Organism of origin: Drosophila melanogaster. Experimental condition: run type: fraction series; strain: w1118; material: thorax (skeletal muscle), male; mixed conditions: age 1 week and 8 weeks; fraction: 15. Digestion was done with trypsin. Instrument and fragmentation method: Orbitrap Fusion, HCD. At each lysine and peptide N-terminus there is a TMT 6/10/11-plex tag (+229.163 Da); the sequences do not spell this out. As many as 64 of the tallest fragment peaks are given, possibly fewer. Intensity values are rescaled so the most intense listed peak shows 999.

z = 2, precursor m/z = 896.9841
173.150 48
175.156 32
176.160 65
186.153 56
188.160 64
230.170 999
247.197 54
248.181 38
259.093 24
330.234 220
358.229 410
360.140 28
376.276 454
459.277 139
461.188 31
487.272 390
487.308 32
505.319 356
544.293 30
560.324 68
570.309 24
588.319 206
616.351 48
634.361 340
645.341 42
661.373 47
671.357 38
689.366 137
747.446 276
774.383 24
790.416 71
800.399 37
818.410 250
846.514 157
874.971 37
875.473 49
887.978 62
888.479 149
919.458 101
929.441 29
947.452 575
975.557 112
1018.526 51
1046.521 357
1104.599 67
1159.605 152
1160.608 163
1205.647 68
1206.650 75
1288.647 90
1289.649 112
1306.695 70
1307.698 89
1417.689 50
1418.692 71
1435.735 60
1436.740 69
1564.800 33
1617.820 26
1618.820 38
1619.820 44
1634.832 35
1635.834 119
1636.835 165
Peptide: QETTEEVIEEK (secure, 99%)
Mods: only the fixed ones
Molecular formula: C71[13C]8H131N15[15N]2O29
Calculated mass: 1791.9508 Da
Share of listed intensity explained: 87%
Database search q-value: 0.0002
Source protein: Titin (sls, Q9I7U4)
Measured neutral mass: 1791.954 Da
Residues whose order the peaks leave open: none
Ion assignments: 376.276 is y1; 505.319 is y2; 634.361 is y3; 747.446 is y4; 846.514 is y5; 975.557 is y6; 1104.599 is y7; 1205.647 is y8; 1306.695 is y9; 1435.735 is y10; 358.229 is b1; 487.272 is b2; 588.319 is b3; 689.366 is b4; 818.410 is b5; 947.452 is b6; 1046.521 is b7; 1159.605 is b8; 1288.647 is b9; 1417.689 is b10; 487.308 is y2-H2O; 616.351 is y3-H2O; 544.293 is y7-NH3 2+; 645.341 is y9-NH3 2+; 570.309 is b3-H2O; 671.357 is b4-H2O; 800.399 is b5-H2O; 929.441 is b6-H2O; 330.234 is a1; 459.277 is a2; 560.324 is a3; 661.373 is a4; 790.416 is a5; 919.458 is a6; 1018.526 is a7; 887.978 is parent-H2O 2+; 259.093 is int. EE; 360.140 is int. TEE; 461.188 is int. ETTE; 230.170 is whole tag; 1160.608 is b8 13C; 1206.650 is y8 13C; 1289.649 is b9 13C; 1307.698 is y9 13C; 1418.692 is b10 13C; 1436.740 is y10 13C